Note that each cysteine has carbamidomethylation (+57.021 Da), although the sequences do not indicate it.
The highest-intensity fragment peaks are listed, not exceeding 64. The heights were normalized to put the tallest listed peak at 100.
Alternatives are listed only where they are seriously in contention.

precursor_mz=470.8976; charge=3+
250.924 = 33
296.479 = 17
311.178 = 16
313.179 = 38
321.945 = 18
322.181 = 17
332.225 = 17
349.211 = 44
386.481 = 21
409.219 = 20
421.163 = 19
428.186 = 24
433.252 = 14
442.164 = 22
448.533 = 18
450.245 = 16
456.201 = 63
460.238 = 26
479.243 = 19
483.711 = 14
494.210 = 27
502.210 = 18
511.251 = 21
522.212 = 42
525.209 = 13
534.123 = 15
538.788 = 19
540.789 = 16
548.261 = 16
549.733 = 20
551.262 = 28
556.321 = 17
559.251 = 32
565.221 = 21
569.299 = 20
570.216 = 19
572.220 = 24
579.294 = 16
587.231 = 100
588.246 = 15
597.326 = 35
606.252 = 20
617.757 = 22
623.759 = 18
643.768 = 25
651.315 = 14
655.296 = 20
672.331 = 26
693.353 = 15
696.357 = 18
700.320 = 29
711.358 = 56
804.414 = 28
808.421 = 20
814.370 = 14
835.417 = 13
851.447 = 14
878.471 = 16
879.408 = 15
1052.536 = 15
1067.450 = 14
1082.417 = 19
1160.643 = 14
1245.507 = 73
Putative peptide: GHFNMINFTTTK
Assignment confidence: 0.90
Modifications: none
Calculated monoisotopic mass: 1409.6762 Da
Share of listed intensity explained: 26%
Observed mass: 1409.671 Da
Peak assignments:
ion	m/z
y3	349.211
y5	597.326
y6	711.358
b4	456.201
b5	587.231
b6	700.320
b7	814.370
y6-H2O	693.353
b5-NH3	570.216
a6	672.331

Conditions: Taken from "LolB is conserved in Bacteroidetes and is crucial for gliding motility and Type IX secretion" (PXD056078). Taxonomy: Flavobacterium johnsoniae. Proteins were proteolysed with trypsin. Instrument = timsTOF Pro.